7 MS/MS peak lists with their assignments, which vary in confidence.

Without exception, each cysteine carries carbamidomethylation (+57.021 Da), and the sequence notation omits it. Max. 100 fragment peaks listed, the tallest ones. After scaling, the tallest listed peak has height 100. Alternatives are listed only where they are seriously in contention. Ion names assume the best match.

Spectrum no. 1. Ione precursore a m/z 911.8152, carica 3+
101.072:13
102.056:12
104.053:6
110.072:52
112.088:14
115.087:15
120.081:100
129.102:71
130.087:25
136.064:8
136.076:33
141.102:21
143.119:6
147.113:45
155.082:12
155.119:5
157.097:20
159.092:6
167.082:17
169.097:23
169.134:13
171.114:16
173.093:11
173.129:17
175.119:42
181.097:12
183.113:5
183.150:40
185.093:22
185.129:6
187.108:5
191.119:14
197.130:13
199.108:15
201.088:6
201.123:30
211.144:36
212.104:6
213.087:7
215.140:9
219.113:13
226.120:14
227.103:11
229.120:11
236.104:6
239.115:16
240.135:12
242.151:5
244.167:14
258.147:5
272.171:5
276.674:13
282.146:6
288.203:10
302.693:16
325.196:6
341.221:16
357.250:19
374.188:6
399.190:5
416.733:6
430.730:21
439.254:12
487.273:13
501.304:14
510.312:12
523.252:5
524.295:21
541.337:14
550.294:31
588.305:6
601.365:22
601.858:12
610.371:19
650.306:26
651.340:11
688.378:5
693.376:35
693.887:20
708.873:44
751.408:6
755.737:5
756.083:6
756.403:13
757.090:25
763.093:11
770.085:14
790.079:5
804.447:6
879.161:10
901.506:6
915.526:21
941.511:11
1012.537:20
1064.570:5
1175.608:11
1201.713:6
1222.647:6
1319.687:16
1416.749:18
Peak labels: y1 +K 147.113, y3 +PI 357.250, y5 +PS 541.337, y9 901.506, y10 +Y 1064.570, y12 +SA 1222.647, y13 +P 1319.687, y14 +P 1416.749, y14²⁺ 708.873, b5 650.306, b6²⁺ +P 374.188, b7²⁺ +L 430.730, b8²⁺ +L 487.273, b14²⁺ 756.403, y1-H2O 129.102, y1-NH3 130.087, y13-H2O²⁺ 651.340, b4-H3PO4 439.254, b5-H3PO4²⁺ 276.674, b6-H3PO4²⁺ 325.196, b9-H2O 1012.537, b10-H3PO4²⁺ 510.312, b10-H2O²⁺ 550.294, b12-H3PO4²⁺ 610.371, precursor-H3PO4³⁺ 879.161, LGS-H2O internal 240.135, LGS internal 258.147, SPP internal 282.146, imm R-NH3 112.088, imm Y 136.076
Call: RRGS[Phospho]IPLLGSISPPSAYTSATPSPIK (confidence 99%)

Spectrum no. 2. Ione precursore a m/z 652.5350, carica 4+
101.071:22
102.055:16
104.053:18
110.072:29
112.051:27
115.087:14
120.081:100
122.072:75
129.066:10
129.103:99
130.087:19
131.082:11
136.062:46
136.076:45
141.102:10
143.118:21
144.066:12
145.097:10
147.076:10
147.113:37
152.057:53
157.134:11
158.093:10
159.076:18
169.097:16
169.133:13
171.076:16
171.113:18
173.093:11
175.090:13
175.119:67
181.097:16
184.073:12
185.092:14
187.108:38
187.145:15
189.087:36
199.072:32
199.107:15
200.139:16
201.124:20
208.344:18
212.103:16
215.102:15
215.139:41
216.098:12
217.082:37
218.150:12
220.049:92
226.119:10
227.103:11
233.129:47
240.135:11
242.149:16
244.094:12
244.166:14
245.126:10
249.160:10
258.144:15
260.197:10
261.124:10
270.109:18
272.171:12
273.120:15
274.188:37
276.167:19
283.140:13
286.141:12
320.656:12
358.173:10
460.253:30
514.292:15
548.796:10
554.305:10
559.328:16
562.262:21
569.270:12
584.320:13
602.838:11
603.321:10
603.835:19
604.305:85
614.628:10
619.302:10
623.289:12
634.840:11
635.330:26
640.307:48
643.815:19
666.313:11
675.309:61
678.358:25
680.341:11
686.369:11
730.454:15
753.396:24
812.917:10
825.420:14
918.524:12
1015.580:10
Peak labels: y1 +R 175.119, y2 +V 274.188, y4 +GE 460.253, y5 +V 559.328, y7 +EH 825.420, b3 +KND 358.173, b5 +PN 569.270, b6 +A 640.307, b6²⁺ 320.656, b7 +I 753.396, y1-NH3 158.093, y10-H3PO4²⁺ 562.262, y12-H3PO4²⁺ 675.309, b2-NH3 226.119, b3-NH3²⁺ 171.076, PNA internal 283.140, VGE internal 286.141, imm E 102.055, imm M 104.053, imm H 110.072, imm Y 136.076
Call: KNDPNAIM[Oxidation]PYPES[Phospho]NDEHVGEVR (confidence 99%)

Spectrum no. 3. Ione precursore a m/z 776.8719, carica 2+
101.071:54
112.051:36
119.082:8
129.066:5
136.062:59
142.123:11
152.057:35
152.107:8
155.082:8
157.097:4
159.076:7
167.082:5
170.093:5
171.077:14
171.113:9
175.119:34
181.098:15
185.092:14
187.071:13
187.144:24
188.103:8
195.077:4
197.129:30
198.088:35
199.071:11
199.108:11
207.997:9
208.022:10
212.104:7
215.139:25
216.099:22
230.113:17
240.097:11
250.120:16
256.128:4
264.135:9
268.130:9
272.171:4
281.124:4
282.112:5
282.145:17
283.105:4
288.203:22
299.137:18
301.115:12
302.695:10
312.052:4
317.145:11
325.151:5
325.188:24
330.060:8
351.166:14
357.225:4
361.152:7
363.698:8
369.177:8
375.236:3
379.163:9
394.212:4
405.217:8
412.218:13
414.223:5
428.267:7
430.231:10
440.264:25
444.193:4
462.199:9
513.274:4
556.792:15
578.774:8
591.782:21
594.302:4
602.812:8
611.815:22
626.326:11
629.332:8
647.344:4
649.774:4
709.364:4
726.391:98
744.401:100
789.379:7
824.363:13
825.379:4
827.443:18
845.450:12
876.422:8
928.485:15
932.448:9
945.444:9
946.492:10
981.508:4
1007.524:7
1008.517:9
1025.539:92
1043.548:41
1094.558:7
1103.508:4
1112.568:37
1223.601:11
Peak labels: y1 +R 175.119, y2 +I 288.203, y7 824.363, b2 +LT 215.139, b4 +QS 430.231, y3-H3PO4 357.225, y6-H3PO4 629.332, y7-H3PO4 726.391, y7-H3PO4²⁺ 363.698, y8-H3PO4 827.443, y8-H3PO4²⁺ 414.223, y9-H3PO4 928.485, y10-H3PO4 1025.539, y10-H3PO4²⁺ 513.274, y11-H3PO4 1112.568, y11-H3PO4²⁺ 556.792, b2-H2O 197.129, b3-H2O 325.188, b4-H2O 412.218, a2 187.144, PSN-H2O internal 281.124, PSN internal 299.137, TQS internal 317.145, imm Q 101.071
Call: LTQSPTTPSNAS[Phospho]IR (confidence 45%); else LTQSPTTPS[Phospho]NASIR (confidence 30%); else LTQS[Phospho]PTTPSNASIR (confidence 15%); else LTQSPTT[Phospho]PSNASIR (confidence 10%)

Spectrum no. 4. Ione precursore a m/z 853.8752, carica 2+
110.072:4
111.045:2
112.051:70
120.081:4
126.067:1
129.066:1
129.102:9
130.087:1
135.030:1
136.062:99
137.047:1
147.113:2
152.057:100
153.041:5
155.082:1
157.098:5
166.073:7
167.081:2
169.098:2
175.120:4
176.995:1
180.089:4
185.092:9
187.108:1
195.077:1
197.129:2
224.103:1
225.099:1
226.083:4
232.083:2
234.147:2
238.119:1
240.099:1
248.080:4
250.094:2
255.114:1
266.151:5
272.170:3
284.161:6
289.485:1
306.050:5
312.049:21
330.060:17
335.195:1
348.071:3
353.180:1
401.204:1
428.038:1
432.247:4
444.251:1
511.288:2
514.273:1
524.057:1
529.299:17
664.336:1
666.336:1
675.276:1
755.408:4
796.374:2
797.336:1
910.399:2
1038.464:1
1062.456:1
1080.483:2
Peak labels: y1 +K 147.113, y2 +S 234.147, y3 +T 335.195, y4 +P 432.247, y5 +P 529.299, y7 +TS[Phospho] 797.336, b2 +SP 185.092, b3 +V 284.161, b9 796.374, b10 +N 910.399, y1-H2O 129.102, y1-NH3 130.087, y5-H2O 511.288, b2-H2O 167.081, b3-H2O 266.151, b4-H2O 353.180, b12-H3PO4 1080.483, a2 157.098, imm H 110.072
Call: SPVSSSGGHNTS[Phospho]PPTSK (confidence 75%); else SPVSSSGGHNT[Phospho]SPPTSK (confidence 10%)

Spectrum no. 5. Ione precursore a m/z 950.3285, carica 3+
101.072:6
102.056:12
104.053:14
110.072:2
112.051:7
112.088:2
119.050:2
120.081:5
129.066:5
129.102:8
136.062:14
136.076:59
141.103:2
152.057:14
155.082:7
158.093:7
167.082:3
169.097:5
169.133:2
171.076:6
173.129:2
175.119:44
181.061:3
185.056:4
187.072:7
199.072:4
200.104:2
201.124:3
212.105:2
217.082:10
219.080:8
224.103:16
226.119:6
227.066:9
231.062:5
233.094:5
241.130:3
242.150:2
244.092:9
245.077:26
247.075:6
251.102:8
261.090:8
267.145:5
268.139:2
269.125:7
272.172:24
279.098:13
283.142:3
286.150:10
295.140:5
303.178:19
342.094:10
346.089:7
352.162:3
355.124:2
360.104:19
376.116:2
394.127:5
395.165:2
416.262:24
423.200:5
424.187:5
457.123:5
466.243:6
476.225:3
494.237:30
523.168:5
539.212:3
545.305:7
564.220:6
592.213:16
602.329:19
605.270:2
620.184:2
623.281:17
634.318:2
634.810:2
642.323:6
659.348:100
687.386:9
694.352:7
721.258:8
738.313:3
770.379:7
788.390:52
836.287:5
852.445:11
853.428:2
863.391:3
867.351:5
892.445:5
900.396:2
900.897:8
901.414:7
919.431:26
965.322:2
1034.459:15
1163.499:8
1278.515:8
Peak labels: y1 +R 175.119, y2 +Q 303.178, y3 +L 416.262, y4 +E 545.305, y5 +G 602.329, y6 +G 659.348, y7 +E 788.390, y8 +M 919.431, y9 +D 1034.459, y10 +E 1163.499, b2 +GA 129.066, b3 +A 200.104, y1-NH3 158.093, y2-NH3 286.150, y6-NH3 642.323, y7-H2O 770.379, y8-H2O 901.414, b4-H3PO4 269.125, b7-H3PO4 592.213, b8-H3PO4 721.258, b9-H3PO4 836.287, b10-H3PO4 965.322, a2 101.072, EG internal 187.072, ED-CO internal 217.082, DM-CO internal 219.080, ED-H2O internal 227.066, DD internal 231.062, ME-CO internal 233.094, LQ internal 242.150, EGG internal 244.092, ED internal 245.077, DM internal 247.075, DY-CO internal 251.102, ME internal 261.090, DY internal 279.098, DED-H2O internal 342.094, DDD internal 346.089, DED internal 360.104, EDM internal 376.116, DDY internal 394.127, DYDE internal 523.168, imm E 102.056, imm M 104.053, imm R-NH3 112.088, imm Y 136.076
Call: GAAS[Phospho]S[Phospho]GVEDEDDDYDEDMEGGELQR (confidence 98%)

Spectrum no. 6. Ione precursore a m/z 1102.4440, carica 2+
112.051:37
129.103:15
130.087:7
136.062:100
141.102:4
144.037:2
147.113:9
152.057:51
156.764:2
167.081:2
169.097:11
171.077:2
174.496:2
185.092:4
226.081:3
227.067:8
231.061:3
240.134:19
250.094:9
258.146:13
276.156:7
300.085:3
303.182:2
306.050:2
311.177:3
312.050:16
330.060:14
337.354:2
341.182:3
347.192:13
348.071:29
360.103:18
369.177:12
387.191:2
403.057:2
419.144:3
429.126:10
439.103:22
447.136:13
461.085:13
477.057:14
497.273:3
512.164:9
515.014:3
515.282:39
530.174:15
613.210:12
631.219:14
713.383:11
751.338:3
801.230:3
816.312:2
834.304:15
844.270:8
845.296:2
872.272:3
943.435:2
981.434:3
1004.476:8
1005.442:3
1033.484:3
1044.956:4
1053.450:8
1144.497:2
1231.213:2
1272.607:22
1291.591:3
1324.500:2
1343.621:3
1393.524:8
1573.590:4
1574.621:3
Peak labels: y1 +K 147.113, y2 +E 276.156, y3 +A 347.192, y5 +PA 515.282, y7 +PT 713.383, b7 801.230, b8 +A 872.272, b14 1324.500, y1-H2O 129.103, y1-NH3 130.087, y2-H2O 258.146, y5-H2O 497.273, b3-H3PO4 300.085, b15-H3PO4 1393.524, a8 844.270, precursor-H3PO4²⁺ 1053.450
Call: S[Phospho]DDSTTNAPAAAAAS[Phospho]PTPAAEK (confidence 70%); else SDDS[Phospho]TTNAPAAAAAS[Phospho]PTPAAEK (confidence 10%); else something else (confidence 20%)

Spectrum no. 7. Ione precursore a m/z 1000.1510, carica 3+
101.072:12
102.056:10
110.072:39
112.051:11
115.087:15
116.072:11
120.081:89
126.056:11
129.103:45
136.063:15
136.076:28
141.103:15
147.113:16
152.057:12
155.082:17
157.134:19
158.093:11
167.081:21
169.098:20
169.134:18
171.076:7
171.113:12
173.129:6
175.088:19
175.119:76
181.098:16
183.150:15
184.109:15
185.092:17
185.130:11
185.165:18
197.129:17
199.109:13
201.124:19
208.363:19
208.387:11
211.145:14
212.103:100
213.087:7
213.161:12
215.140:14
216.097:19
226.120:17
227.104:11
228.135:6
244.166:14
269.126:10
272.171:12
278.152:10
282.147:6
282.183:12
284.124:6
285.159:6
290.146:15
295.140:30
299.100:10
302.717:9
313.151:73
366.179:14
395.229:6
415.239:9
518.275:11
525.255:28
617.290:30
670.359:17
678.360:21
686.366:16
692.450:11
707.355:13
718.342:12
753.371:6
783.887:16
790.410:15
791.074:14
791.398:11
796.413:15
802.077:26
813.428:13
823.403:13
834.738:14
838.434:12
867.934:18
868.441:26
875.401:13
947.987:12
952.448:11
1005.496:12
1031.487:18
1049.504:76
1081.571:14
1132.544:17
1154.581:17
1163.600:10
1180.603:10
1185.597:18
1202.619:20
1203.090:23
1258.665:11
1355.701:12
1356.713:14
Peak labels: y1 +R 175.119, y2 +D 290.146, y5 +PTE 617.290, y6 +T 718.342, y8 +PH 952.448, y9 +P 1049.504, y9²⁺ 525.255, b2 +LA 185.130, b3 +P 282.183, y1-NH3 158.093, y9-H2O 1031.487, y10-H3PO4 1132.544, y14-H3PO4²⁺ 783.887, y16-H3PO4²⁺ 867.934, y18-H3PO4²⁺ 1005.496, y22-H3PO4²⁺ 1202.619, a2 157.134, PPS internal 282.147, PNT-H2O internal 295.140, PNT internal 313.151, PPSL internal 395.229, PPSLFQ internal 670.359, imm Q 101.072, imm E 102.056, imm H 110.072, imm F 120.081, y16-H3PO4²⁺ M+1 868.441
Call: LAPNTPPSLFQPAPSHIT[Phospho]PPHTPTEDR (confidence 95%)

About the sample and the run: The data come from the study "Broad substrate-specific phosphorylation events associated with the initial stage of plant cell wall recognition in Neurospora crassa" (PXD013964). Species of origin: Neurospora crassa. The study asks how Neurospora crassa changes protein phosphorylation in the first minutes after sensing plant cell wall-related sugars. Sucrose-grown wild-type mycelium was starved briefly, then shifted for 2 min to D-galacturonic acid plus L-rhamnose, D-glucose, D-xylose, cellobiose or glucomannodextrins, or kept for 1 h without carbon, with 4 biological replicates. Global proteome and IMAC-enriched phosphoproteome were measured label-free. The digesting enzyme was trypsin. The instrument was Q Exactive.